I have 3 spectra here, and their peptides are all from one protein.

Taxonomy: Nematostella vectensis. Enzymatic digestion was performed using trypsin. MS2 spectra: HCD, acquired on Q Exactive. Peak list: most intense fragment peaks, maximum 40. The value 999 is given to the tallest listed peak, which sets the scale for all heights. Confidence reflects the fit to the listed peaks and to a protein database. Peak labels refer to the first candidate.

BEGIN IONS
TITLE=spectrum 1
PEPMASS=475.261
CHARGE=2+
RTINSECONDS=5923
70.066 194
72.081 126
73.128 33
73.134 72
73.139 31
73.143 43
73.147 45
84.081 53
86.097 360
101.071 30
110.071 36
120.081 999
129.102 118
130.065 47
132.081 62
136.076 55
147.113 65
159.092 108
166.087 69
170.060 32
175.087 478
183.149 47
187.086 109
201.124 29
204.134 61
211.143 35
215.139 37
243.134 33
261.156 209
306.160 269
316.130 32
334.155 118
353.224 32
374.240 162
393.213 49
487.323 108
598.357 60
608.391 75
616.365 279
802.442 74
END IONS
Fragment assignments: 84.081 (imm(K-NH3)), 86.097 (imm(L/I)), 120.081 (imm(F)), 129.102 (y1-H2O), 147.113 (y1), 159.092 (imm(W)), 204.134 (y2), 215.139 (internal EI-CO), 243.134 (internal EI), 261.156 (y3), 306.160 (a2), 316.130 (internal WE), 334.155 (b2), 374.240 (y4), 393.213 (y7-NH3^2), 487.323 (y5), 598.357 (y6-H2O), 616.365 (y6), 802.442 (y7)
Match: FWEILGGK
Match probability: 0.99

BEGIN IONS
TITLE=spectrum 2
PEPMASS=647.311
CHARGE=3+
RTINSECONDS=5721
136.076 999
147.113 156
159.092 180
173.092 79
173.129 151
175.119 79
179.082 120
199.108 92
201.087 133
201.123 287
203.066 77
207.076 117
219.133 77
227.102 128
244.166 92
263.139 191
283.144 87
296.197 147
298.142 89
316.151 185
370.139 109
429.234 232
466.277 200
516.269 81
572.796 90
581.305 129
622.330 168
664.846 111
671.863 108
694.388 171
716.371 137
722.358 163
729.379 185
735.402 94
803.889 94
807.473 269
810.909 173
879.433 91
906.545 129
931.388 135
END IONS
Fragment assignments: 136.076 (imm(Y)), 147.113 (y1), 466.277 (y3), 581.305 (y4), 664.846 (y11^2), 694.388 (y5), 722.358 (y12^2), 803.889 (y13^2), 807.473 (y6), 906.545 (y7)
Match: EGFYDGDSYVILDYRK
Match probability: 0.99

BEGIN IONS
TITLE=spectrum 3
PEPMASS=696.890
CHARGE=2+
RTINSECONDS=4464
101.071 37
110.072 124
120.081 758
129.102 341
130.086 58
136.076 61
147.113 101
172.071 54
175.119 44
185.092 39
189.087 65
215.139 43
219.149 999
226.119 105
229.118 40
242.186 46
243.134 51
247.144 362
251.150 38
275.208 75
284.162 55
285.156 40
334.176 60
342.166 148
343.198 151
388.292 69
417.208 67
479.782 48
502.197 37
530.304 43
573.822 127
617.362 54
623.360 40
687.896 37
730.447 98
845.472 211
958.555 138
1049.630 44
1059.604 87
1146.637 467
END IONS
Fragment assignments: 120.081 (imm(F)), 129.102 (y1-H2O), 130.086 (y1-NH3), 147.113 (y1), 189.087 (internal ST), 215.139 (internal TL), 219.149 (a2), 229.118 (internal LD), 242.186 (internal IK), 247.144 (b2), 275.208 (y2), 334.176 (b3), 388.292 (y3), 479.782 (y8^2), 530.304 (y9^2), 573.822 (y10^2), 617.362 (y5), 623.360 (y11^2), 730.447 (y6), 845.472 (y7), 958.555 (y8), 1059.604 (y9), 1146.637 (y10)
Match: FVSTLDLNDIKK
Match probability: 0.99

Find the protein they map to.
HP domain-containing protein (NEMVEDRAFT_v1g203827, A7RY13).

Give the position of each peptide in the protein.
EGFYDGDSYVILDYRK (128-143), FVSTLDLNDIKK (309-320), FWEILGGK (674-681).

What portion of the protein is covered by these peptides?
The covered part amounts to 36 of 895 residues (4%).